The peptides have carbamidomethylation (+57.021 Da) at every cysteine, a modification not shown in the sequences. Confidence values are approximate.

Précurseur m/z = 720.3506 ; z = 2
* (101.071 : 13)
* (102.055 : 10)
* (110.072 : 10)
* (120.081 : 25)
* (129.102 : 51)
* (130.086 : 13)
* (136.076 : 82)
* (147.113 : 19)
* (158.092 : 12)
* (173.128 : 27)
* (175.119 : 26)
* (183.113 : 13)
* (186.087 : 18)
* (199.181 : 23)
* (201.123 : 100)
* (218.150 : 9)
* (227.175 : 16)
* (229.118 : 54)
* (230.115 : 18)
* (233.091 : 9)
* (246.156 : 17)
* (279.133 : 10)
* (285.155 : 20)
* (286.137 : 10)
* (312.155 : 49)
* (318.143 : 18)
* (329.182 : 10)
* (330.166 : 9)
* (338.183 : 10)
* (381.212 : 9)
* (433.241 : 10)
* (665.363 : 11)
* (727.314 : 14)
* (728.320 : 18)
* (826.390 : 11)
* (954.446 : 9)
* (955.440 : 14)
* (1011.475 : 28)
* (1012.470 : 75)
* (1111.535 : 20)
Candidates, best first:
* DLTVGGAVTQCYR | 0.99
Modified residues: only the fixed ones | Calculated mass: 1438.6875 Da | Precursor error: -0.6 ppm | Explained intensity: 53% | Cleavages seen: 8 of 12 | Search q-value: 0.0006 | Taxon: Drosophila melanogaster | Measured neutral mass: 1438.687 Da | Stretches of unproven order: D1-L2, G6-A7, T9-C11
Matched peaks: 175.12 [y1]; 338.18 [y2]; 727.31 [y5]; 826.39 [y6]; 954.45 [y8]; 1011.48 [y9]; 229.12 [b2]; 330.17 [b3]; 158.09 [y1-NH3]; 312.16 [b3-H2O]; 201.12 [a2]; 186.09 [GGA internal]; 230.12 [TQ internal]; 285.16 [VGGA internal]; 329.18 [VTQ internal]; 101.07 [imm(Q)]; 136.08 [imm(Y)]

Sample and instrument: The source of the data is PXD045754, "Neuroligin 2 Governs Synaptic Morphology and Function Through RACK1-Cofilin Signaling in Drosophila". The analysed material came from Drosophila melanogaster. Sample details: extract: affinity pull-down. Enzyme: trypsin. Acquisition details: instrument Q Exactive, fragmentation HCD.